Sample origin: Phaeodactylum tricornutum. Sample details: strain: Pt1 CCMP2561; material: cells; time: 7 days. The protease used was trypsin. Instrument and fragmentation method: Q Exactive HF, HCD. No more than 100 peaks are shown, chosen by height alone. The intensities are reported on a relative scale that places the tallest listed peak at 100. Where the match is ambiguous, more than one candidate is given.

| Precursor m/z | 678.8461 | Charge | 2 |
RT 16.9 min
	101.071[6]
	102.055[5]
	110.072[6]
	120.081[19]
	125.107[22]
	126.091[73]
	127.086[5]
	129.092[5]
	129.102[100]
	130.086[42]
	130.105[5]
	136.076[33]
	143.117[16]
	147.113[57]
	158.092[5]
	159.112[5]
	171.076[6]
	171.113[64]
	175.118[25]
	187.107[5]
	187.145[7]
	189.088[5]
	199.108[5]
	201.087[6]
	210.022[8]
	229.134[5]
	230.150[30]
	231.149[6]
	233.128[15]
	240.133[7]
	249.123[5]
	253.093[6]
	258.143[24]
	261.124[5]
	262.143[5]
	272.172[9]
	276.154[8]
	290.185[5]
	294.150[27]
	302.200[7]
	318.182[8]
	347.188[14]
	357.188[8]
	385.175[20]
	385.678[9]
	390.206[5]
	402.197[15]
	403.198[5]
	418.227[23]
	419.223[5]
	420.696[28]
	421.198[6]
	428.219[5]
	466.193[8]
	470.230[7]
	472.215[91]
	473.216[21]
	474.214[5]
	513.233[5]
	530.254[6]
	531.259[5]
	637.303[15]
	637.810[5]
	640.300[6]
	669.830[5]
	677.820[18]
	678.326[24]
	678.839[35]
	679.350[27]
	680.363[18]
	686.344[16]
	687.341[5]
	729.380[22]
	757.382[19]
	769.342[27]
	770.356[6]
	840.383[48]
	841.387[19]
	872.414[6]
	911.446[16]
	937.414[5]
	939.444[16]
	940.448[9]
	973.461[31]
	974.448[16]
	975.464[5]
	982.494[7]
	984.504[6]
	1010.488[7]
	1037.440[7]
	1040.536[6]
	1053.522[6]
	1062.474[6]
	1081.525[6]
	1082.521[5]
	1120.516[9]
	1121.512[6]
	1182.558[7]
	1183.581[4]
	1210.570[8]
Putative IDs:
#1 RAEDPAEAVAAEK (good)
Chemical formula: C56H93N17O22; Error: +7.0 ppm; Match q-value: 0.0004; Protein: Urea transporter (PHATRDRAFT_20424, B7FZW5); Residues: 673-685; Neutral mass: 1355.678 Da; Stretches of unproven order: R1-E3, P5-A6
Fragment assignments:
| m/z | ion |
|---|---|
| 102.055 | imm. E |
| 129.102 | y1-H2O+ |
| 130.086 | y1-NH3+ |
| 130.105 | y1-H2O+ iso1 |
| 147.113 | y1+ |
| 258.143 | y2-H2O+ |
| 276.154 | y2+ |
| 347.188 | y3+ |
| 357.188 | b3+ |
| 385.175 | b7++ |
| 385.678 | b7++ iso1 |
| 418.227 | y4+ |
| 420.696 | b8++ |
| 421.198 | b8++ iso1 |
| 470.230 | b9++ |
| 472.215 | b4+ |
| 473.216 | b4+ iso1 |
| 640.300 | b6+ |
| 669.830 | p-H2O++ |
| 678.839 | p++ |
| 769.342 | b7+ |
| 840.383 | b8+ |
| 841.387 | b8+ iso1 |
| 939.444 | b9+ |
| 940.448 | b9+ iso1 |
| 982.494 | y10-H2O+ |
| 1010.488 | b10+ |
| 1081.525 | b11+ |
| 1082.521 | b11+ iso1 |
| 1182.558 | y12-H2O+ |
| 1210.570 | b12+ |